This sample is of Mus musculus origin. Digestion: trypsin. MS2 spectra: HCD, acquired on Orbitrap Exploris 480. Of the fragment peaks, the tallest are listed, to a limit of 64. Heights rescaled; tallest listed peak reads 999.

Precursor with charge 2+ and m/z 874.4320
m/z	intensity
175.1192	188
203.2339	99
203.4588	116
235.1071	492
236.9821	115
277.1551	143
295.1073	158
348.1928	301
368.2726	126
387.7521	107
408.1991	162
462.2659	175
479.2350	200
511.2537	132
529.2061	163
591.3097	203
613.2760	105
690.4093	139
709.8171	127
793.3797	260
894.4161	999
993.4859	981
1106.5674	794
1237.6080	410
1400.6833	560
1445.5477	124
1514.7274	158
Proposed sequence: YAIYMIVTSDESSIR
Probability correct: 99%
Not ruled out: none
Theoretical neutral mass: 1746.8498 Da | Mass error: -0.2 ppm | Explained intensity: 74% | Bond coverage: 9 of 14 | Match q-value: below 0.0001 | Precursor neutral mass: 1746.849 Da
Assigned peaks:
175.1192	188	y1
203.2339	99	?
203.4588	116	?
235.1071	492	b2
236.9821	115	?
277.1551	143	int(IY)
295.1073	158	?
348.1928	301	b3
368.2726	126	?
387.7521	107	?
408.1991	162	?
462.2659	175	y4
479.2350	200	int(AIYM)
511.2537	132	b4
529.2061	163	?
591.3097	203	y5
613.2760	105	?
690.4093	139	?
709.8171	127	?
793.3797	260	?
894.4161	999	y8
993.4859	981	y9
1106.5674	794	y10
1237.6080	410	y11
1400.6833	560	y12
1445.5477	124	?
1514.7274	158	?